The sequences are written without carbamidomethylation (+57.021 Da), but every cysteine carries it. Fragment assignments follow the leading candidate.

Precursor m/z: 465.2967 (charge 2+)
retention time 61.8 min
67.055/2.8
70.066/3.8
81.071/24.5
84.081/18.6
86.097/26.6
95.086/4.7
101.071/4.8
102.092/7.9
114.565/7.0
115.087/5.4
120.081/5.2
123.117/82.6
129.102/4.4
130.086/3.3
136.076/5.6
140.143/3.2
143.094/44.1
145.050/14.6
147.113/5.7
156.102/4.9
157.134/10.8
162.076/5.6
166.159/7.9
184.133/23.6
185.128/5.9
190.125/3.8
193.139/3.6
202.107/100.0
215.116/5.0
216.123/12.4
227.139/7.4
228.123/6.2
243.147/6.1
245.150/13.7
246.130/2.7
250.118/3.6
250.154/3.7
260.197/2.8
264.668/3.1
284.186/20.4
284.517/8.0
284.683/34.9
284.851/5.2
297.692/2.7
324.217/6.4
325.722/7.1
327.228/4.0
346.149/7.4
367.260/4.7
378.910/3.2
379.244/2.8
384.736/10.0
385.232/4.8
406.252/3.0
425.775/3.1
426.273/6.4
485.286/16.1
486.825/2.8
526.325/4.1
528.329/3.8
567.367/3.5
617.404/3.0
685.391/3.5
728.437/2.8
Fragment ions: 147.113 [y1 +K] | 260.197 [y2 +I] | 617.404 [y5 +LLM] | 185.128 [b2 +LA] | 426.273 [b4 +QL] | 129.102 [y1-18] | 130.086 [y1-17] | 728.437 [y6-17] | 157.134 [a2] | 84.081 [imm. K-17] | 86.097 [imm. L/I] | 101.071 [imm. Q]
What it could be:
- LAQLLMIK: 90%
Elemental formula: C43H80N10O10S | Monoisotopic mass: 928.5780 Da | Error: +1.0 ppm | Backbone bonds with an ion: 5 of 7 | Protein: Large ribosomal subunit protein uL29c (rpl29, D1J744) | Protein positions: 53-60 | Protein's organism: Ectocarpus siliculosus | Neutral mass: 928.579 Da

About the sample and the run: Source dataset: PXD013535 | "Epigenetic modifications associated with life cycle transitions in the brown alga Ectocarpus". Sample: Ectocarpus siliculosus. The enzyme used for digestion was trypsin. Fragmentation by HCD; spectra measured on Q Exactive HF-X.